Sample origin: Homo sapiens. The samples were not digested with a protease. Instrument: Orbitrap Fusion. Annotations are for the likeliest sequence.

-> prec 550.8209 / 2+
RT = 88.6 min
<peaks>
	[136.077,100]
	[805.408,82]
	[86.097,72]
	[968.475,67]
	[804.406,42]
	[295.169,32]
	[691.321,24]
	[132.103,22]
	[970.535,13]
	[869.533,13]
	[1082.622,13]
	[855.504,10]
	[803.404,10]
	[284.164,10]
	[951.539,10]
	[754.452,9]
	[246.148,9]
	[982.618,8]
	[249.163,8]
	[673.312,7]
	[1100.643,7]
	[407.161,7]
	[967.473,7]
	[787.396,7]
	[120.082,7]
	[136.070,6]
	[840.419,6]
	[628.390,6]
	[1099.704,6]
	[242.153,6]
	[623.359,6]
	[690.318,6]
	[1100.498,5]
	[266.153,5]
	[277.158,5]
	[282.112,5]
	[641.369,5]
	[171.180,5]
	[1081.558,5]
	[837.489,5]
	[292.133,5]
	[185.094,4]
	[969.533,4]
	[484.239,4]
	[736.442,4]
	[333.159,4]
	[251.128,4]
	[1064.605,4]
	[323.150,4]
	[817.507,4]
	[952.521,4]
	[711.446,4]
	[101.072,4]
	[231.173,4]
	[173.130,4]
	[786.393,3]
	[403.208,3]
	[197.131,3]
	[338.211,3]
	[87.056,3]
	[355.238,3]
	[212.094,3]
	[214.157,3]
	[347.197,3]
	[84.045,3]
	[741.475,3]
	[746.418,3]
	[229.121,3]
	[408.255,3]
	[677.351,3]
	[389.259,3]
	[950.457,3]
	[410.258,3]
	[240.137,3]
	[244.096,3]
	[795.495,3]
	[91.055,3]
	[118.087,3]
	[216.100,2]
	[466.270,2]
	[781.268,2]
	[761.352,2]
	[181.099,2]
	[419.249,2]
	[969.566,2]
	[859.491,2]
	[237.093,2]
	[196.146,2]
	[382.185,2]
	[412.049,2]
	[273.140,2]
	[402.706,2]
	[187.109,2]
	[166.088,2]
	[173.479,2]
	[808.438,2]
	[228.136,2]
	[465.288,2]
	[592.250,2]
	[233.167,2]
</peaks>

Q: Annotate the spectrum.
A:
- 86.10: imm L/I
- 132.10: y1+
- 855.50: b9+
- 951.54: b10-H2O+
- 754.45: b8+
- 246.15: y2+
- 1100.64: precursor+
- 242.15: b2+
- 623.36: b7-H2O+
- 641.37: b7+
- 837.49: b9-H2O+
- 736.44: b8-H2O+
- 952.52: b10-NH3+
- 101.07: a1+
- 338.21: b3-NH3+
- 87.06: imm N
- 355.24: b3+
- 214.16: a2+
- 347.20: y3+
- 84.05: imm Q-NH3
- 746.42: y8+
- 229.12: y2-NH3+
- 466.27: b5-NH3+
- 859.49: y9+
- 228.14: y2-H2O+
- 465.29: b5-H2O+

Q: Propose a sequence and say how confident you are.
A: {"QLLGAGTLTNL": "99%"}
Apparently also in the isolation window: YQDPSVLYI/2 at m/z 549.28, with b2+ 292.13, y2+ 295.17, b3+ 407.16, y3+ 408.26, b6+ 690.32, b7+ 803.40